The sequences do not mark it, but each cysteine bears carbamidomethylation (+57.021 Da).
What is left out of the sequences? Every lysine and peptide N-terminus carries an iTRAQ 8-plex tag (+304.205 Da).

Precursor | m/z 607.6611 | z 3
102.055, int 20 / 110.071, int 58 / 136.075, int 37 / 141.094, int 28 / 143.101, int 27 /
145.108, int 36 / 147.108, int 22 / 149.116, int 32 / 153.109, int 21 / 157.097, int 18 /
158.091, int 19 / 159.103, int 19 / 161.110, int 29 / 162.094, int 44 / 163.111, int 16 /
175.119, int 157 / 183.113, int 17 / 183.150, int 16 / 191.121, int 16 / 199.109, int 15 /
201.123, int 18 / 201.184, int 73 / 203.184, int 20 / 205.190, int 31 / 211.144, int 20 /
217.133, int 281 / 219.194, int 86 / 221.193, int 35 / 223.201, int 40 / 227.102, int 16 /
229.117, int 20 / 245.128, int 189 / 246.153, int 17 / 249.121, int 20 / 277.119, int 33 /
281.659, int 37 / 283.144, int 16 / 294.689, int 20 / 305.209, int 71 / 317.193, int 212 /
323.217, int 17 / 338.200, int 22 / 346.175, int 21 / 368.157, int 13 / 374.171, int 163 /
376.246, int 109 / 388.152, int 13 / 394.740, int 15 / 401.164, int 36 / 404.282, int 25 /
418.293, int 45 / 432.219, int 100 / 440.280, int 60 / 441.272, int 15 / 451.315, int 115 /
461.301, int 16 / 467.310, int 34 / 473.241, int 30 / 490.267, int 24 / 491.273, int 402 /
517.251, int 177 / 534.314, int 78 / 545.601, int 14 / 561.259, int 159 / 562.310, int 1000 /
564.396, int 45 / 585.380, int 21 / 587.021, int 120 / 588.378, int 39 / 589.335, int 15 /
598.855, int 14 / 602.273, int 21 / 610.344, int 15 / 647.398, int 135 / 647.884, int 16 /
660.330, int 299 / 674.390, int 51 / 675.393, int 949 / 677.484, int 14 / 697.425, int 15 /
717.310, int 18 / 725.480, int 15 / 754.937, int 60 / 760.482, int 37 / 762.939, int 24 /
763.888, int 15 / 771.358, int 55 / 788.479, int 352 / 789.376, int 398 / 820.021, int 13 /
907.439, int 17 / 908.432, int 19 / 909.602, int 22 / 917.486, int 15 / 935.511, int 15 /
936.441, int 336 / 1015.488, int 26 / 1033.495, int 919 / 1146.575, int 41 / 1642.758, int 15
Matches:
#1 ADAILPFEVEDAAR | confident
Modifications: only the fixed ones; Monoisotopic mass: 1819.9623 Da; Error: -0.4 ppm; Explained intensity: 78%; Protein match: Aspartyl-tRNA synthetase (PTTT1_LOCUS49232, A0A8J9TF04); Location: 107-120; Order not shown by the fragments: none
Peaks accounted for:
* 102.055 = imm(E)
* 158.091 = y1-NH3
* 159.103 = y3 2+
* 175.119 = y1
* 183.150 = LP-CO internal
* 201.123 = EV-CO internal
* 211.144 = LP internal
* 217.133 = PF-CO internal
* 229.117 = EV internal
* 245.128 = PF internal
* 246.153 = y2
* 249.121 = FE-CO internal
* 277.119 = FE internal
* 305.209 = tag ion
* 317.193 = y3
* 374.171 = PFE internal
* 376.246 = b1
* 432.219 = y4
* 473.241 = PFEV internal
* 491.273 = b2
* 517.251 = y9 2+
* 534.314 = a3
* 561.259 = y5
* 562.310 = b3
* 647.398 = a4
* 660.330 = y6
* 675.393 = b4
* 717.310 = PFEVED internal
* 760.482 = a5
* 771.358 = y7-H2O
* 788.479 = b5
* 789.376 = y7
* 936.441 = y8
* 1015.488 = y9-H2O
* 1033.495 = y9
* 1146.575 = y10

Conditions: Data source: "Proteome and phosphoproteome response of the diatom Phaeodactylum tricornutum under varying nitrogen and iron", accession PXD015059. organism=Phaeodactylum tricornutum. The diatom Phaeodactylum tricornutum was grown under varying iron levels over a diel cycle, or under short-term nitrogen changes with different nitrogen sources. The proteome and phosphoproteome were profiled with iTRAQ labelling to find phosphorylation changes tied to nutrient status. Sample conditions: material: cells. Protein cleavage by trypsin. Acquired on LTQ Orbitrap Velos.